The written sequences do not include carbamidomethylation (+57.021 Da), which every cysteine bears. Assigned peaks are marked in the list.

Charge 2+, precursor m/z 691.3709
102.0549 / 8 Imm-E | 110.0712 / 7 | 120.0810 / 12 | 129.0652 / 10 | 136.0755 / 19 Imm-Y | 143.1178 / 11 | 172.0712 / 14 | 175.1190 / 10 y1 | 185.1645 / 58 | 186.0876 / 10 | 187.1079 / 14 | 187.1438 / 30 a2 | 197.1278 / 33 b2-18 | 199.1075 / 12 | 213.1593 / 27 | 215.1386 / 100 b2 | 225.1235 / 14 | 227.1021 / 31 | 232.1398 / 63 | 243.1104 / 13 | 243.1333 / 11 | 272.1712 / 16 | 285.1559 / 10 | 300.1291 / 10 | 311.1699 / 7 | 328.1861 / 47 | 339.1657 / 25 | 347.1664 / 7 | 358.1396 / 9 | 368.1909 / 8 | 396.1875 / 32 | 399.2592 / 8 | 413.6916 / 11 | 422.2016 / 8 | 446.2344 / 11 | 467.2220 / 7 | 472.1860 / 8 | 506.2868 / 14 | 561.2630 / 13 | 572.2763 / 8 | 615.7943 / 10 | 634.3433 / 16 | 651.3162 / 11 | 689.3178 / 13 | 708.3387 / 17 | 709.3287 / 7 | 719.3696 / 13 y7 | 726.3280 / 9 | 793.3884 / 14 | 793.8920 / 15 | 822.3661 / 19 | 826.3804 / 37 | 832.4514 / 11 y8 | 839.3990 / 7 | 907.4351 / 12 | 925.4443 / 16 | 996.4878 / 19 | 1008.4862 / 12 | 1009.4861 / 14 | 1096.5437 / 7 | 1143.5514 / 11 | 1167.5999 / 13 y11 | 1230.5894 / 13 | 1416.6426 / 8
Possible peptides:
1. TIATYIVEGGTTR (confidence 0.80)
2. anything else (confidence 0.20)
Neutral mass: 1380.727 Da

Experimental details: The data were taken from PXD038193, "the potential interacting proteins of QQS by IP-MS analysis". Origin (species): Arabidopsis thaliana. Sample conditions: material: anthers; time: flower stage 12-15; genotype: wild type; extract: anti-FLAG immunoprecipitation. Protein digestion was performed with trypsin. Fragmentation was carried out by HCD, with LTQ as the instrument.